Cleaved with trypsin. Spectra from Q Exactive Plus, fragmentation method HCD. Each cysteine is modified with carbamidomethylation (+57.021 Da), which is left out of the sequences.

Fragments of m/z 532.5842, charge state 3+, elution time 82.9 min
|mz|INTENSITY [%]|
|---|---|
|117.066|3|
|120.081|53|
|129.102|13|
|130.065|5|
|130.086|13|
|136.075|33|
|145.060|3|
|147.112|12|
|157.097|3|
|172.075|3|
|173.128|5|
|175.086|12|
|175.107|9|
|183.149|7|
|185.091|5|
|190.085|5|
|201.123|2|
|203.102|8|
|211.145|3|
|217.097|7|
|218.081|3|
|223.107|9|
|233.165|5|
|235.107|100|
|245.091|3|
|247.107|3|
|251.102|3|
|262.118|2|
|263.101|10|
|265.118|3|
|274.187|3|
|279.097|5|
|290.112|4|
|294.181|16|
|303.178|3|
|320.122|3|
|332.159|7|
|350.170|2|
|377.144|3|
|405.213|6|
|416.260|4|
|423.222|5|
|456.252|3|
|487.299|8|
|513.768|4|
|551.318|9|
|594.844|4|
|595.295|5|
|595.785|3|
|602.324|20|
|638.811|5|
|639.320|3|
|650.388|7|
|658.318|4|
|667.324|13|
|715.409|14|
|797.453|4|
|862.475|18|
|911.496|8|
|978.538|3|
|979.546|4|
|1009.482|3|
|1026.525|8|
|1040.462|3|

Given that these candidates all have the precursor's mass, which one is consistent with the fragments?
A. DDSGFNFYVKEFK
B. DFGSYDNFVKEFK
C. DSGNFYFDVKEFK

It's B: DFGSYDNFVKEFK. The counts of b and y ions that match are 5 for A, 15 for B and 5 for C.

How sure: 99%
Ion assignments: GS-CO internal (117.066), imm. F (120.081), y1-H2O (129.102), y1-NH3 (130.086), imm. Y (136.075), GS internal (145.060), y1 (147.112), SY-CO internal (223.107), a2 (235.107), b2-H2O (245.091), SY internal (251.102), NF internal (262.118), b2 (263.101), YD internal (279.097), y2 (294.181), b3 (320.122), DNF internal (377.144), y3-H2O (405.213), y3 (423.222), y7^2 (456.252), y8^2 (513.768), y4 (551.318), y9^2 (595.295), y10^2 (638.811), y5 (650.388), y11-H2O^2 (658.318), y11^2 (667.324), y6 (797.453), y7 (911.496), y8 (1026.525)